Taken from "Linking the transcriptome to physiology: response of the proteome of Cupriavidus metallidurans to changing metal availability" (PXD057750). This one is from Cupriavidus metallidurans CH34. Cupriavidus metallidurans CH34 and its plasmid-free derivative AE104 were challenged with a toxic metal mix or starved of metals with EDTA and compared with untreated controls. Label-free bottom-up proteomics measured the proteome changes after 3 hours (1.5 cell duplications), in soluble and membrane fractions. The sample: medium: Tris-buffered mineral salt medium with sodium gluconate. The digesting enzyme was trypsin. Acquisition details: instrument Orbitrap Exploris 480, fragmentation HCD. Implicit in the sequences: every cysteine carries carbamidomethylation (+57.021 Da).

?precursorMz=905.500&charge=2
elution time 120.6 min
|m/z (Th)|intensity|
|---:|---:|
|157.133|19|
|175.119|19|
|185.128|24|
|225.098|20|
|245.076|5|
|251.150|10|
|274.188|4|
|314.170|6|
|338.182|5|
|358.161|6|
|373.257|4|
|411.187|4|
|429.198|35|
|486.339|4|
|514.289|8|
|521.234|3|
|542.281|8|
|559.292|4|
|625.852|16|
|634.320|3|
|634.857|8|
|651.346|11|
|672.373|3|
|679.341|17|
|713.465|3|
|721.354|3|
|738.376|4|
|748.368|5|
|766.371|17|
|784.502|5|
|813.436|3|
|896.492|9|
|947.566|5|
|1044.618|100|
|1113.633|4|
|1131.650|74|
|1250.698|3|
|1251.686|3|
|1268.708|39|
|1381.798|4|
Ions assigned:
- y1 +R, 175.119
- y2 +V, 274.188
- y3 +V, 373.257
- y4 +I, 486.339
- y6 +NI, 713.465
- y7 +A, 784.502
- y8 +Y, 947.566
- y9 +P, 1044.618
- y10 +S, 1131.650
- y11 +H, 1268.708
- y11++, 634.857
- y12 +I, 1381.798
- y14++ +ED, 813.436
- b2 +AL, 185.128
- b3 +E, 314.170
- b4 +D, 429.198
- b5 +I, 542.281
- b6 +H, 679.341
- b7 +S, 766.371
- y10-H2O, 1113.633
- y11-H2O, 1250.698
- y11-NH3, 1251.686
- y11-H2O++, 625.852
- b4-H2O, 411.187
- b7-H2O, 748.368
- a2, 157.133
- a5, 514.289
- a6, 651.346
- a7, 738.376
- precursor-H2O++, 896.492
- internal-HS, 225.098
- internal-ED, 245.076
- internal-IH, 251.150
- internal-IHS, 338.182
- internal-LED, 358.161
- internal-PYANII, 672.373
Top hit: ALEDIHSPYANIIVVR
Chance of being right: 0.99
Mods: none
Molecular formula: C82H132N22O24
Matched intensity: 98%
Backbone bonds with an ion: 13 of 15
Protein's organism: Cupriavidus metallidurans
Precursor neutral mass: 1808.985 Da
Termini: one end was not made by the enzyme
Order taken from the database: A1-L2, N11-I12